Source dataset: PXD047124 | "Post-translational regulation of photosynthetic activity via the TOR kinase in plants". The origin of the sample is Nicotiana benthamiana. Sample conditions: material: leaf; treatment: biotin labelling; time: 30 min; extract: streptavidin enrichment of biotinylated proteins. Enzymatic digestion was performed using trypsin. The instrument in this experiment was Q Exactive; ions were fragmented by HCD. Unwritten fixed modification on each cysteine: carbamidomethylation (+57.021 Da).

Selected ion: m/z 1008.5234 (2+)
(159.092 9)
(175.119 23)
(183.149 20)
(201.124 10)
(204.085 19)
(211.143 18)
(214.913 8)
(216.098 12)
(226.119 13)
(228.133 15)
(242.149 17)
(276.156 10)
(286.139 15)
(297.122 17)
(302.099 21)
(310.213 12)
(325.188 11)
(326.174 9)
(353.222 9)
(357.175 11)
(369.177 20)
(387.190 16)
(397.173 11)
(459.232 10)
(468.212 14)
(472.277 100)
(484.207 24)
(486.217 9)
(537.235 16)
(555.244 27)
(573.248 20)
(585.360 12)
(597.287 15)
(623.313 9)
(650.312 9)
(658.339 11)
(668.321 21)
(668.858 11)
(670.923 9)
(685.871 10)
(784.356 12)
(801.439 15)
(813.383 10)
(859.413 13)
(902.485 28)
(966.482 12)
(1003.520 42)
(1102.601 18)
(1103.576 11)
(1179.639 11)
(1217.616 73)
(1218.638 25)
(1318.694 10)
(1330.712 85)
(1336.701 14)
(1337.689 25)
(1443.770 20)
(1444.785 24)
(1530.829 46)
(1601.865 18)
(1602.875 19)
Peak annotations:
y2 +EK	276.16
y4 +PV	472.28
y5 +L	585.36
y7 +SE	801.44
y8 +T	902.49
y10 +VT	1102.60
y12 +ID	1330.71
y14 +SI	1530.83
y15 +A	1601.87
b3 +EDG	302.10
b5 +LA	486.22
b6 +S	573.25
b4-H2O	397.17
b5-H2O	468.21
b6-H2O	555.24
b7-H2O	668.32
int(LP-CO)	183.15
int(SI)	201.12
int(LP)	211.14
int(GLA)	242.15
int(DGL)	286.14
int(LPV)	310.21
int(PVE)	326.17
int(DGLA)	357.18
y15 13C	1602.88
Top hit: EDGLASIIDVTTSELPVEK
Est. probability: 99%
Modified residues: none | Formula: C87H146N20O34 | Calculated monoisotopic mass: 2015.0310 Da | Mass error: +0.6 ppm | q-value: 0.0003 | Precursor neutral mass: 2015.032 Da | Order not shown by the fragments: E1-G3, I8-D9, V10-T11, S13-E14, P16-V17, E18-K19